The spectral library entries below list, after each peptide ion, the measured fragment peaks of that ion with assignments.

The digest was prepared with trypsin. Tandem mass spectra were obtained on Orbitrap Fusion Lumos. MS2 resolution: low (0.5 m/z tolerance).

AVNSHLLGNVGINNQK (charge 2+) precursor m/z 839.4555
110.05;44 "imm. H" / 129.11;19 "y1-H2O" / 130.05;16 / 143.11;35 "a2" / 147.10;31 "y1" /
164.07;18 / 171.09;27 "b2" / 202.06;13 / 209.15;13 / 226.07;15 /
240.23;19 / 251.16;27 / 257.06;21 "a3 or y2-H2O" / 258.17;25 / 285.17;24 "b3" /
288.26;17 / 338.19;29 / 339.20;47 / 354.33;25 / 355.93;15 /
357.07;31 / 359.56;13 / 372.31;18 / 389.20;36 "y3" / 412.24;77 /
452.23;39 / 463.20;35 / 469.14;16 / 481.21;100 "a5" / 486.25;39 /
491.20;39 "b5-H2O" / 503.17;71 "y4" / 509.15;95 "b5" / 523.26;24 / 527.18;14 /
538.50;14 / 579.50;17 / 594.20;59 / 604.15;16 / 616.33;20 "y5" /
622.28;91 "b6" / 639.20;17 / 640.28;17 / 656.24;34 / 673.24;76 "y6" /
690.31;15 / 692.65;13 / 710.20;14 / 716.87;19 / 735.35;40 "b7" /
737.44;14 / 754.37;14 "y7-H2O or y14++" / 764.14;13 / 772.28;13 "y7" / 775.37;34 "b8-NH3" /
792.38;16 "b8" / 821.33;18 / 822.38;23 / 831.05;25 / 878.47;15 "a9" /
886.32;14 "y8" / 906.35;25 "b9" / 926.23;14 / 943.55;42 "y9"
Confidence in the match: 99%

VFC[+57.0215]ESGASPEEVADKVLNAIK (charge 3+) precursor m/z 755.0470
102.10;10 / 120.10;89 "imm. F" / 129.21;17 / 130.07;11 / 133.05;46 /
147.22;25 "y1" / 165.07;25 / 171.12;10 / 186.14;10 / 199.12;24 /
215.22;9 / 216.14;16 / 217.10;9 / 219.21;100 "a2" / 220.25;14 /
227.09;21 / 228.19;10 / 231.06;16 / 246.13;15 / 247.14;30 "b2" /
248.25;13 / 260.16;22 "y2" / 262.08;26 / 290.16;36 / 291.23;18 /
299.17;17 / 303.06;18 / 308.11;22 / 351.19;28 / 356.16;21 /
376.99;24 / 379.11;13 "a3" / 407.16;20 "b3" / 414.29;16 / 428.48;14 /
434.18;12 / 443.17;11 / 445.24;27 "y4" / 455.16;26 / 480.19;21 /
523.23;11 / 527.24;10 / 558.28;22 "y5" / 559.33;12 / 591.39;16 /
592.10;9 / 608.31;22 / 613.71;16 / 640.24;11 / 641.25;15 /
657.44;11 "y6" / 667.07;10 / 691.55;9 / 709.90;9 / 713.62;87 "y13++" /
727.30;83 / 757.12;37 "y14++" / 785.48;23 "y7" / 786.54;14 "y7 iso1" / 821.21;28 /
864.41;12 "y17++" / 865.05;32 / 920.40;22 / 972.47;10
Confidence in the match: 99%